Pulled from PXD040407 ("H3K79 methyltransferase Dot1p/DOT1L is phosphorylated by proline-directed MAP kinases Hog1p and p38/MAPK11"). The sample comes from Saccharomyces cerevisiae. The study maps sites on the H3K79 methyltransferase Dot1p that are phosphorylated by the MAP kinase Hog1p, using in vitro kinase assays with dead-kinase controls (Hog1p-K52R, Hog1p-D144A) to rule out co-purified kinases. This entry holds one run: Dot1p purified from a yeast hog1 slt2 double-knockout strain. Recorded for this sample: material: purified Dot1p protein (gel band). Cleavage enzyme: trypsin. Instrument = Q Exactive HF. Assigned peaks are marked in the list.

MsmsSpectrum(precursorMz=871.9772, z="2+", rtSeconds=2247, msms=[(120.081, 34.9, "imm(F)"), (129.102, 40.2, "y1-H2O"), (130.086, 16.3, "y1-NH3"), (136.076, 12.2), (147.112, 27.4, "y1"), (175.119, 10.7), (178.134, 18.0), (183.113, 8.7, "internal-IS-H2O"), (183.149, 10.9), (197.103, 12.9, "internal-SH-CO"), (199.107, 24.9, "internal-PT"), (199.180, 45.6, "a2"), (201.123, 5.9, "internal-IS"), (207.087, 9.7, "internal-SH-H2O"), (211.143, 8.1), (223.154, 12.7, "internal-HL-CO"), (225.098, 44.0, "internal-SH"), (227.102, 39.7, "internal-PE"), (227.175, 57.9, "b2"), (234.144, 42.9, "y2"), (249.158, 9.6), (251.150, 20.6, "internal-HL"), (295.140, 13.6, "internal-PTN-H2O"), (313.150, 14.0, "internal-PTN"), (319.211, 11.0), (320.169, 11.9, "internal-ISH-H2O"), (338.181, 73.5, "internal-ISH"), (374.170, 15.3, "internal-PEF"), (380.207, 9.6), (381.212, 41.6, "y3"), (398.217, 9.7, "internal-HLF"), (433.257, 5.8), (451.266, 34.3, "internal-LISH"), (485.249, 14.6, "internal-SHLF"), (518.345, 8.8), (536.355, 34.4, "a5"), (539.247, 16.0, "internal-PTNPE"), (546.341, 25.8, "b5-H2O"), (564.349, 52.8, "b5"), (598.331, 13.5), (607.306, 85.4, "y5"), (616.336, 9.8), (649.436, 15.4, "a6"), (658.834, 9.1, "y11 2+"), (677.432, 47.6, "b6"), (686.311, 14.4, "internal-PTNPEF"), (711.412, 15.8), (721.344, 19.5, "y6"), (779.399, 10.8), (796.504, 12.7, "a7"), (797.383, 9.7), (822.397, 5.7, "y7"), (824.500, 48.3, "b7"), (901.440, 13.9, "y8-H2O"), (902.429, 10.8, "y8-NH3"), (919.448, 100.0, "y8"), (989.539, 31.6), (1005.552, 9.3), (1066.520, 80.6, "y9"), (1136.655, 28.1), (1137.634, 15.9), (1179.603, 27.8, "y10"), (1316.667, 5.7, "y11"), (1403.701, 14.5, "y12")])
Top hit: LLISHLFPTNPEFSK, probability 99%
Molecular formula: C83H127N19O22
Precursor mass error: -0.3 ppm
Backbone bonds with an ion: 12 of 14
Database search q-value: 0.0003
From protein: GTPase-activating protein BEM2/IPL2 (BEM2, P39960)
Residues: 650-664
Organism: Saccharomyces cerevisiae